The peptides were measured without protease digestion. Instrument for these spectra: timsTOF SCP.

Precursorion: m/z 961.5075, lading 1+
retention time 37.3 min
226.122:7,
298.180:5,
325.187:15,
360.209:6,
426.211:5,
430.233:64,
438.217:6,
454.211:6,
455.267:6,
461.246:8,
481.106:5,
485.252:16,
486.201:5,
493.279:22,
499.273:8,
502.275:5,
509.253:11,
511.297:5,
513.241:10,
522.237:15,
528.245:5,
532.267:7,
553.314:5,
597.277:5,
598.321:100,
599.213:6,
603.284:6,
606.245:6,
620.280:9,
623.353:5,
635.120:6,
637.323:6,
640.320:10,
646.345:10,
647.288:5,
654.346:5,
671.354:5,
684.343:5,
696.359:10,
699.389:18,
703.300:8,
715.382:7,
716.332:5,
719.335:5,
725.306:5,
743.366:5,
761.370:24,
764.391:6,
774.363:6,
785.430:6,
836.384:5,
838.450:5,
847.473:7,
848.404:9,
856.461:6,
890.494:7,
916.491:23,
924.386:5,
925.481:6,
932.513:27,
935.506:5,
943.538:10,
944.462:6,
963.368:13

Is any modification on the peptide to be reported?
No, none to report.

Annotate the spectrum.
430.233 -> y4, 598.321 -> y6 +PA, 761.370 -> y7 +Y, 461.246 -> b4, 532.267 -> b5 +A, 856.461 -> b8 +PQV, 743.366 -> y7-H2O, 838.450 -> b8-H2O, 944.462 -> precursor-NH3, 325.187 -> internal PQV, 493.279 -> internal PAPQV

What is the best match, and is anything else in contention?
#1 SIYPAPQVS (confidence 0.99)

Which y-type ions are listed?
y4, y6 and y7.

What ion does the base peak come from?
m/z 598.321, ion y6, the last 6 residues (PAPQVS), charge 1+.

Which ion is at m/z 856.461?
Peak at m/z 856.461, assigned b8: the first 8 residues (SIYPAPQV), charge 1+.

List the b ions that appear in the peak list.
b4, b5 and b8.